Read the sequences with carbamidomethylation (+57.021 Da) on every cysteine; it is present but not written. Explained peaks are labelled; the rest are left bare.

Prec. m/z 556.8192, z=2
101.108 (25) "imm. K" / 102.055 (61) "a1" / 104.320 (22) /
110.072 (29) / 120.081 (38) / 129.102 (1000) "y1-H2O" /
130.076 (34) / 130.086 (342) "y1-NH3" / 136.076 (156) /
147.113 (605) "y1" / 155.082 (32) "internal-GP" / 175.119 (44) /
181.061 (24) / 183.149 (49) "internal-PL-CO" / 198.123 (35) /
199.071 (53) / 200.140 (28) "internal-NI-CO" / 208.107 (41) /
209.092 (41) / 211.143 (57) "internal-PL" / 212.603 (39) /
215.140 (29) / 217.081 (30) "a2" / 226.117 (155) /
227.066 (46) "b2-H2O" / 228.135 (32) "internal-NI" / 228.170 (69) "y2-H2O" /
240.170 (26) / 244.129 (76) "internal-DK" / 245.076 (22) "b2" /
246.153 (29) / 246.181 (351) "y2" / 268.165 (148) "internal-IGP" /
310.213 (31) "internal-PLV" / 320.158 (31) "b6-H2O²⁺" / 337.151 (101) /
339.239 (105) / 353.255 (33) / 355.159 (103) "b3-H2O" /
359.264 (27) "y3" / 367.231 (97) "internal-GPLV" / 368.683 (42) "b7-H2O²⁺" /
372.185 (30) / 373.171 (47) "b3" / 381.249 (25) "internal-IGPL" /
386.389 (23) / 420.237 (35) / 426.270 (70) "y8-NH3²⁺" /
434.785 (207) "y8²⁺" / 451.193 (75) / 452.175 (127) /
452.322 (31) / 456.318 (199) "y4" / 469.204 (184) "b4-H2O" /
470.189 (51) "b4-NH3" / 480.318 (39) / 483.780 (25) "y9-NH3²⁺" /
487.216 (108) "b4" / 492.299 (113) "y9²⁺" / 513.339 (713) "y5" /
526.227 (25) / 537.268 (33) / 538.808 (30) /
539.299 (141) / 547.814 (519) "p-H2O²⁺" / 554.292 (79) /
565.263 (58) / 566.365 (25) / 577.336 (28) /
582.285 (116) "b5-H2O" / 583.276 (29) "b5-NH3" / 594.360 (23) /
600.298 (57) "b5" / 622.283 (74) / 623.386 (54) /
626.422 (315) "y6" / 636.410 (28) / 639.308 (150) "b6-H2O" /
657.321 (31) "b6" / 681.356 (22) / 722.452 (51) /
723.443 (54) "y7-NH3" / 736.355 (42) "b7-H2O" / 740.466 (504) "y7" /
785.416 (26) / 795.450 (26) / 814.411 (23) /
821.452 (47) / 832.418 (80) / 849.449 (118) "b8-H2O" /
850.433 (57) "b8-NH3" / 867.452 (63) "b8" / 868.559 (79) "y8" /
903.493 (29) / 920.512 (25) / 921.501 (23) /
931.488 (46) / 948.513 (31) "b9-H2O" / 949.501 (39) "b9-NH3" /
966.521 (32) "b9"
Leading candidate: EDKNIGPLVK
ID confidence: very strong, 99%
Also possible: n/a
Elemental formula: C49H85N13O16
Calculated monoisotopic mass: 1111.6237 Da
Cleavages seen: 9 of 9
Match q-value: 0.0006
Protein match: NADH-ubiquinone oxidoreductase 75 kDa subunit, mitochondrial (Ndufs1, Q91VD9)
Termini: one end was not made by the enzyme

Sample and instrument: The sample was taken from Mus musculus. Experimental condition: genotype: wild type; material: skeletal muscle; extract: integral membrane fraction (carbonate-extracted); time: adult. Digestion: trypsin.